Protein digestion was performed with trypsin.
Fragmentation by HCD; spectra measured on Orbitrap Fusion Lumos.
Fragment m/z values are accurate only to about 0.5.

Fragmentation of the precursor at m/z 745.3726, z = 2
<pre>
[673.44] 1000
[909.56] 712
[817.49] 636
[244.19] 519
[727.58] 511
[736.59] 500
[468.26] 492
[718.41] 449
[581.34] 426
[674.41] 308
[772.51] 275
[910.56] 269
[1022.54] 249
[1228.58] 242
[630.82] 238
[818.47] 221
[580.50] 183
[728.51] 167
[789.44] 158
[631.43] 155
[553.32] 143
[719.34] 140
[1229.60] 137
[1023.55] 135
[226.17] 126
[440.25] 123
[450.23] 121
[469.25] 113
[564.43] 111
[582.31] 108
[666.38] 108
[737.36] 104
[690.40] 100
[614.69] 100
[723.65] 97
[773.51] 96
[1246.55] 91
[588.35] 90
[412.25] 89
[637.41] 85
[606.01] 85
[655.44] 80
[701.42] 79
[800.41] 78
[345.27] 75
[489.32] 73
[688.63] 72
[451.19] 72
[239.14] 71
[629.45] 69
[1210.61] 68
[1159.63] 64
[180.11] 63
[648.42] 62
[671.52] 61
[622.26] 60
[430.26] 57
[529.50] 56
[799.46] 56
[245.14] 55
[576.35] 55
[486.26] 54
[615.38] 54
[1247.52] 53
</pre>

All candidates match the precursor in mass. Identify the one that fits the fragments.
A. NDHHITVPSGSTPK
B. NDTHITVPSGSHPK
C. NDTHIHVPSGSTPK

It's C: NDTHIHVPSGSTPK.

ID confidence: 0.99
Matched peaks:
m/z 226.17: y2-H2O
m/z 244.19: y2
m/z 345.27: y3
m/z 440.25: a4
m/z 450.23: b4-H2O
m/z 468.26: b4
m/z 469.25: b4+i
m/z 489.32: y5
m/z 553.32: a5
m/z 564.43: b5-NH3 or b11-H2O^2
m/z 576.35: y6
m/z 580.50: y11^2
m/z 581.34: b5
m/z 582.31: b5+i
m/z 630.82: y12^2
m/z 655.44: y7-H2O
m/z 673.44: y7
m/z 674.41: y7+i
m/z 688.63: y13^2
m/z 690.40: a6
m/z 701.42: b6-NH3
m/z 718.41: b6
m/z 719.34: b6+i
m/z 736.59: precursor-H2O^2
m/z 772.51: y8
m/z 773.51: y8+i
m/z 789.44: a7
m/z 799.46: b7-H2O
m/z 800.41: b7-NH3
m/z 817.49: b7
m/z 818.47: b7+i
m/z 909.56: y9
m/z 910.56: y9+i
m/z 1022.54: y10
m/z 1023.55: y10+i
m/z 1159.63: y11
m/z 1228.58: b12-H2O
m/z 1246.55: b12
m/z 1247.52: b12+i